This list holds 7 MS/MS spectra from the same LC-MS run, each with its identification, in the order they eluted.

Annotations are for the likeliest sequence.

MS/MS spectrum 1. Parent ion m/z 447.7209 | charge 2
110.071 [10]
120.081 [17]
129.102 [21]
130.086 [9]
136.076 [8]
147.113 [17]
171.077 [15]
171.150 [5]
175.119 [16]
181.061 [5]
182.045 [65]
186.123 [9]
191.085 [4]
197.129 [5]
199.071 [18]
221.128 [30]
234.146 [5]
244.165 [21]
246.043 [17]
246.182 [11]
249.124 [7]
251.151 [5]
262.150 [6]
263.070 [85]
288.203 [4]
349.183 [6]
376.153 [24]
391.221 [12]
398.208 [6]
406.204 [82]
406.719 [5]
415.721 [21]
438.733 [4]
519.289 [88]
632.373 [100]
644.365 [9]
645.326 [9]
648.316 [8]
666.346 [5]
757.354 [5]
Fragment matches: y6 at 632.373; y5 at 519.289; b2 at 263.070; y4 at 406.204; b3 at 376.153; parent-CH4SO++ at 415.721; b2-CH4SO at 199.071; y1 at 175.119; y3 at 349.183; y2 at 262.150
Proposed peptide: DM[Oxidation]LLGSSR (confidence 99%)
Molecular formula: C35H63N11O14S
Precursor error: -0.5 ppm

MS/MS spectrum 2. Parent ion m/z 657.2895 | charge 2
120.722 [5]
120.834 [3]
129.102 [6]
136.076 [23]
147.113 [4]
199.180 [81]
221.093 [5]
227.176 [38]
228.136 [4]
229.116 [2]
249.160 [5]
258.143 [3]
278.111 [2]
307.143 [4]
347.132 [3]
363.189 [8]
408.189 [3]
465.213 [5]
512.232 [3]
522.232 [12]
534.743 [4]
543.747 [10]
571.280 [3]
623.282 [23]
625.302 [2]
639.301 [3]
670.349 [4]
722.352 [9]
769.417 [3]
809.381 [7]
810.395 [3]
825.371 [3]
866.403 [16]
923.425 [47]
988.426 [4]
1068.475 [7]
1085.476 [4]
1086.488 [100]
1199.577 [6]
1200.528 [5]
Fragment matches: imm. Y at 136.076; y1-H2O at 129.102; y9 at 1085.476; y1 at 147.113; y4 at 512.232; b2 at 229.116
Proposed peptide: LDDDTEISYDK (confidence 90%)
Molecular formula: C55H84N12O25
Precursor error: -2.0 ppm
Apparently also in the isolation window: IIYGGSVTGGTC[Carbamidomethyl]K (2+), giving b2 at 227.176; y2 at 307.143; y3 at 408.189; y4 at 465.213; y5 at 522.232; y6 at 623.282; y7 at 722.352; y8 at 809.381; y9 at 866.403; y10 at 923.425; y11 at 1086.488; y12 at 1199.577

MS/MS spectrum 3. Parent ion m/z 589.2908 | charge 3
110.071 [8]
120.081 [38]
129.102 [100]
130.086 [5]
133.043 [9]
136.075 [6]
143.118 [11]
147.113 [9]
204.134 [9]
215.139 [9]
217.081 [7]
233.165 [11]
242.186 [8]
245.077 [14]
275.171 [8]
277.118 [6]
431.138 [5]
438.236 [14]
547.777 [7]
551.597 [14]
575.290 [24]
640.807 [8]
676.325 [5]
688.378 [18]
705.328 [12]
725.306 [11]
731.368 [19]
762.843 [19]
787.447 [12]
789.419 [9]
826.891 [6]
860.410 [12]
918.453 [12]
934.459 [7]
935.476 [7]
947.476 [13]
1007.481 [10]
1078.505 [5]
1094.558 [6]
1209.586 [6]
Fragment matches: y1-H2O at 129.102; imm. F at 120.081; y5 at 575.290; y13++ at 762.843; y6 at 688.378; int(DE) at 245.077; y14+++ at 551.597; y4 at 438.236; y8 at 947.476; y7 at 787.447; y12++ at 705.328; y1 at 147.113; y2 at 204.134; imm. C(cam) at 133.043; y3 at 275.171; b2 at 242.186; imm. H at 110.071; y11++ at 640.807; y9++ at 547.777; int(DE-CO) at 217.081; y14++ at 826.891; imm. Y at 136.075; int(DEAD) at 431.138; y1-NH3 at 130.086
Proposed peptide: LKDEADFC[Carbamidomethyl]VIHYAGK (confidence 99%)
Molecular formula: C79H120N20O24S
Precursor error: +0.0 ppm

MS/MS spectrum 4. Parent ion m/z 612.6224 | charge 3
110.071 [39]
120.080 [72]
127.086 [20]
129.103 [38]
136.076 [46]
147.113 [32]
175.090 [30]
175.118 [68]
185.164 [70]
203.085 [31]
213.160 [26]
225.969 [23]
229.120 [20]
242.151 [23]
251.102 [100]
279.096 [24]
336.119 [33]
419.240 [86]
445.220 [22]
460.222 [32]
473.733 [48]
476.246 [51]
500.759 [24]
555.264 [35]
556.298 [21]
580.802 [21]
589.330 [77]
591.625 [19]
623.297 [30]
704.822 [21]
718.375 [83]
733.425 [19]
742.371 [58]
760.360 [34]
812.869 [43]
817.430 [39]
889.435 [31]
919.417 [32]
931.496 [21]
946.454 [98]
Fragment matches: y6 at 718.375; y5 at 589.330; y1 at 175.118; y4 at 476.246; y7 at 817.430; int(MLQS) at 460.222; b2 at 203.085; a2 at 175.090; y8 at 931.496
Proposed peptide: AMLQSDQMNVELTAER (confidence 90%)
Molecular formula: C74H126N22O28S2
Precursor error: -5.4 ppm

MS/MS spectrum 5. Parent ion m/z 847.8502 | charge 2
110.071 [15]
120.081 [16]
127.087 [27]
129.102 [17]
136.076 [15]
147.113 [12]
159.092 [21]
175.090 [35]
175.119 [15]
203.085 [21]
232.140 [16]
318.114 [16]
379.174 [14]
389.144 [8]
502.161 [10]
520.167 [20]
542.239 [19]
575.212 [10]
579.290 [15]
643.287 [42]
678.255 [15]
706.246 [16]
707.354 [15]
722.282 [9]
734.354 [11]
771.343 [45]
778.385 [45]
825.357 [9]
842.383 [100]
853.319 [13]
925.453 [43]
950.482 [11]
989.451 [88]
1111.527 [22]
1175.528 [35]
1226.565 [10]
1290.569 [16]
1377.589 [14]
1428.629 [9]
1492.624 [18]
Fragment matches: y7 at 842.383; y8 at 989.451; y6 at 771.343; y7-CH4SO at 778.385; y8-CH4SO at 925.453; y5 at 643.287; y9 at 1175.528; a2 at 175.090; y9-CH4SO at 1111.527; imm. W at 159.092; b2 at 203.085; b5 at 520.167; y4 at 542.239; y12 at 1492.624; y10 at 1290.569; y2 at 232.140; b6 at 706.246; b3 at 318.114; imm. F at 120.081; a6 at 678.255; imm. Y at 136.076; y5-CH4SO at 579.290; y1 at 175.119; y11 at 1377.589; y3 at 379.174; b7 at 853.319; b5-H2O at 502.161; y10-CH4SO at 1226.565; y7-NH3 at 825.357; int(SDW) at 389.144
Proposed peptide: AMDSDWFAQTYM[Oxidation]GR (confidence 99%)
Molecular formula: C73H103N19O24S2
Precursor error: -0.4 ppm

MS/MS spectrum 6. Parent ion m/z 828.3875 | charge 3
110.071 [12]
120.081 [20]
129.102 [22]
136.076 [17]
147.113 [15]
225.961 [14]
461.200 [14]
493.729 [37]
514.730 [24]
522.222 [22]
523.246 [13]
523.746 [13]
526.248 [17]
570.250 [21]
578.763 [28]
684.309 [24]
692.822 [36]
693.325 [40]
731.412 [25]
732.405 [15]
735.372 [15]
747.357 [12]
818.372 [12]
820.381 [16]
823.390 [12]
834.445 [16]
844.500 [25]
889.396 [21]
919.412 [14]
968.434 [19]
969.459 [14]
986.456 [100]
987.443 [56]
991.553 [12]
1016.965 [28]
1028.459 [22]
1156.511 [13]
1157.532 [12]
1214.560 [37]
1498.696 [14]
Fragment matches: y8 at 986.456; b12++ M+1 at 693.325; y8++ at 493.729; y10 at 1214.560; b12++ at 692.822; b10++ at 578.763; b12-NH3++ at 684.309; b9++ at 514.730; y1-H2O at 129.102; b9 at 1028.459; b10-NH3++ at 570.250; y7 at 889.396; imm. F at 120.081; y8-H2O at 968.434; imm. Y at 136.076; y4 at 526.248; y1 at 147.113; b10 at 1156.511; imm. H at 110.071; y6 at 818.372
Proposed peptide: LPSAHTC[Carbamidomethyl]FNQLDLPAYESYEK (confidence 90%)
Molecular formula: C111H163N27O36S
Precursor error: -2.7 ppm

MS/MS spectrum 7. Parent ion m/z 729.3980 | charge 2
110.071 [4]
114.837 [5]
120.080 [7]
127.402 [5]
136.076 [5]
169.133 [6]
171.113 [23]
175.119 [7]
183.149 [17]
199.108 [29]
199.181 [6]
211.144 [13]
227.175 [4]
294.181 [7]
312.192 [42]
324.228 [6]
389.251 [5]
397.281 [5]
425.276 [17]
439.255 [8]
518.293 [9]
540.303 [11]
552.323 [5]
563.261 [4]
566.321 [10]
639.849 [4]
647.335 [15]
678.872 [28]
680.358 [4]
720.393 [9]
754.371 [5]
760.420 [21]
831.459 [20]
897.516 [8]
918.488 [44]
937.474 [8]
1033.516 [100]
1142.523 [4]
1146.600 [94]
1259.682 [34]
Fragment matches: y9 at 1033.516; y10 at 1146.600; y8 at 918.488; b3 at 312.192; y11 at 1259.682; b2 at 199.108; y12++ at 678.872; a2 at 171.113; y6 at 760.420; y7 at 831.459; b4 at 425.276; int(PI-CO) at 183.149; y5 at 647.335; int(PI) at 211.144; b5 at 540.303; parent-H2O++ at 720.393; y4 at 518.293; int(PILD) at 439.255; y1 at 175.119; b3-H2O at 294.181; int(IL-CO) at 199.181; int(PIL) at 324.228; y3 at 389.251; a4 at 397.281; int(IL) at 227.175; b7-H2O at 680.358
Proposed peptide: TPILDSALEETLR (confidence 99%)
Molecular formula: C63H108N16O23
Precursor error: +2.8 ppm

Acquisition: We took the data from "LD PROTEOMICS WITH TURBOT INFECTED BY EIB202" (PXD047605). Sample source (organism): Scophthalmus maximus. Turbot were injected intraperitoneally with PBS, live Edwardsiella piscicida EIB202, or inactivated EIB202 to test how immune stimulation changes the liver lipid droplet proteome. Liver lipid droplets were isolated 48 hours after injection and analysed by label-free quantitative proteomics. Recorded for this sample: material: liver lipid droplets; time: 48 hours post-injection; treatment: PBS injection (control). Protease for the digest: trypsin. How were the spectra acquired? On Q Exactive HF, using HCD.